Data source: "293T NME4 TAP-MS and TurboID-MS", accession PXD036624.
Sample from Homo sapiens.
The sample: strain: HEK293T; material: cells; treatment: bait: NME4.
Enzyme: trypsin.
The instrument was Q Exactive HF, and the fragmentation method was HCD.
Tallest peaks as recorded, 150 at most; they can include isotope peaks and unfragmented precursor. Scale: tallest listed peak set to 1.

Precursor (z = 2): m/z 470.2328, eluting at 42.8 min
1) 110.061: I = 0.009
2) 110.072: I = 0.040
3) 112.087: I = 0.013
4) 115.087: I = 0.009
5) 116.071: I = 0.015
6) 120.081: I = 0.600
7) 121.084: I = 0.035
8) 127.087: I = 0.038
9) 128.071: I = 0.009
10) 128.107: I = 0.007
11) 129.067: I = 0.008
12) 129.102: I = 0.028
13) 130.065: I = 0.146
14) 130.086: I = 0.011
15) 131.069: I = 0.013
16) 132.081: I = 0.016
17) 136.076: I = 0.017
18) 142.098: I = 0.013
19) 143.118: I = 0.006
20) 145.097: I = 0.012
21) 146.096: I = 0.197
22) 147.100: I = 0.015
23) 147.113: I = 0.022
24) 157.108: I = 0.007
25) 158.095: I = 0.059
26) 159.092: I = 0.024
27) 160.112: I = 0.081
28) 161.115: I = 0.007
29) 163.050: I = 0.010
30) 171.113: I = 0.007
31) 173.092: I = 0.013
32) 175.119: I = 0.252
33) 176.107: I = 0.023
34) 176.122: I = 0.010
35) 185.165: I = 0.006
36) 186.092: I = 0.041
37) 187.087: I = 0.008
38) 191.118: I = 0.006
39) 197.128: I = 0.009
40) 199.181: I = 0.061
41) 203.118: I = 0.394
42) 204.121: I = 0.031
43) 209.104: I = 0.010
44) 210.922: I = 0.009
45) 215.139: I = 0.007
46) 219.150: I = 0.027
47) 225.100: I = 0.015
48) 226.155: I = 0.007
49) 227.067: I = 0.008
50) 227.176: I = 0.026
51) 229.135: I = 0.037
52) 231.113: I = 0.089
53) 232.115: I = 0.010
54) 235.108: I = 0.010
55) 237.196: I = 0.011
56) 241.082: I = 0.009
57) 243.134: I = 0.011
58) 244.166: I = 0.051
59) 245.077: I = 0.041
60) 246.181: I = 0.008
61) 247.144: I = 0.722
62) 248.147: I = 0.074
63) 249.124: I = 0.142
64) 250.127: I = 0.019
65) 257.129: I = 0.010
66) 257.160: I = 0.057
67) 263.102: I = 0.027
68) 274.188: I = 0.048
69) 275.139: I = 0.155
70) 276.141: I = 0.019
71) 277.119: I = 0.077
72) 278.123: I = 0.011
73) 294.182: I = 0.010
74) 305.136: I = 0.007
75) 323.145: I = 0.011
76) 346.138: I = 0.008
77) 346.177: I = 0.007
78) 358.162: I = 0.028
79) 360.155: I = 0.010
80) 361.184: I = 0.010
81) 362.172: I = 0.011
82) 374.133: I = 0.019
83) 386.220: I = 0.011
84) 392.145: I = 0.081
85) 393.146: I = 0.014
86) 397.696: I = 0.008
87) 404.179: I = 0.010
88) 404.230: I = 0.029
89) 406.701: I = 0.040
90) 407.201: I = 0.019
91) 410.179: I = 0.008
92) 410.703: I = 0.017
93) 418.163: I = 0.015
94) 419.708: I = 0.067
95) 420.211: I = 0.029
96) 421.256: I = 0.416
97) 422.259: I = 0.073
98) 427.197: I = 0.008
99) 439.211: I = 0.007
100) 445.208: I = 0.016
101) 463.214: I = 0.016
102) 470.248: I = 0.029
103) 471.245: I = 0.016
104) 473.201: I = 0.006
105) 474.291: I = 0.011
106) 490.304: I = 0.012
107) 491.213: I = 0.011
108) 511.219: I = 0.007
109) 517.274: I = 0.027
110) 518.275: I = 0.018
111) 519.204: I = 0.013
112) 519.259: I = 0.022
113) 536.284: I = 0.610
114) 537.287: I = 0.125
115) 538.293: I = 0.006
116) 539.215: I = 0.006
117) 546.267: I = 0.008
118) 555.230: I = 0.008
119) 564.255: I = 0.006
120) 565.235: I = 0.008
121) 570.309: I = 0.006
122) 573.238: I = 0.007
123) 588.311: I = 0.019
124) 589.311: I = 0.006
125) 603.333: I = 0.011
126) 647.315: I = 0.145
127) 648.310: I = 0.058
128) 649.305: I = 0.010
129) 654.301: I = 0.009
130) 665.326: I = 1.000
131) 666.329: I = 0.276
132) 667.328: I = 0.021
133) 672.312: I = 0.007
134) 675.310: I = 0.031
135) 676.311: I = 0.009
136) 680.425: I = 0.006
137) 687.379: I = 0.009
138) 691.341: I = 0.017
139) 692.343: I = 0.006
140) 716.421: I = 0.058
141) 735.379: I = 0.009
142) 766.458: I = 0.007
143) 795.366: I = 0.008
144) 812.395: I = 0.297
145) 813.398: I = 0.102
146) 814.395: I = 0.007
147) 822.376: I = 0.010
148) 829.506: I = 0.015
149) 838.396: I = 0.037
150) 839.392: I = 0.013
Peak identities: 112.087 is imm R-17 | 120.081 is imm F | 121.084 is imm F 13C | 128.071 is b1 | 157.108 is y1-18 | 158.095 is y1-17 | 175.119 is y1 | 176.122 is y1 13C | 227.067 is internal-ED-18 | 235.108 is internal-DF-28 | 245.077 is internal-ED | 247.144 is a2 | 248.147 is a2 13C | 249.124 is internal-FE-28 | 250.127 is internal-FE-28 13C | 257.129 is b2-18 | 257.160 is y2-17 | 263.102 is internal-DF | 274.188 is y2 | 275.139 is b2 | 276.141 is b2 13C | 277.119 is internal-FE | 278.123 is internal-FE 13C | 362.172 is internal-DFV | 374.133 is internal-FED-18 | 392.145 is internal-FED | 393.146 is internal-FED 13C | 397.696 is y6-18^2+ | 404.179 is b3 | 404.230 is y3-17 | 406.701 is y6^2+ | 407.201 is y6^2+ 13C | 421.256 is y3 | 422.259 is y3 13C | 491.213 is a4 | 518.275 is y4-18 | 519.204 is b4 | 519.259 is y4-17 | 536.284 is y4 | 537.287 is y4 13C | 538.293 is y4 13C2 | 539.215 is internal-FEDF | 647.315 is y5-18 | 665.326 is y5 | 666.329 is y5 13C | 667.328 is y5 13C2 | 795.366 is y6-17 | 812.395 is y6 | 813.398 is y6 13C | 814.395 is y6 13C2
Top hit: (+26)-TFEDFVR
Probability correct: 0.85
Not ruled out: other, probability 0.15
Precursor mass error: +1.3 ppm
Matched intensity: 70%
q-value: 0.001
Observed mass: 938.451 Da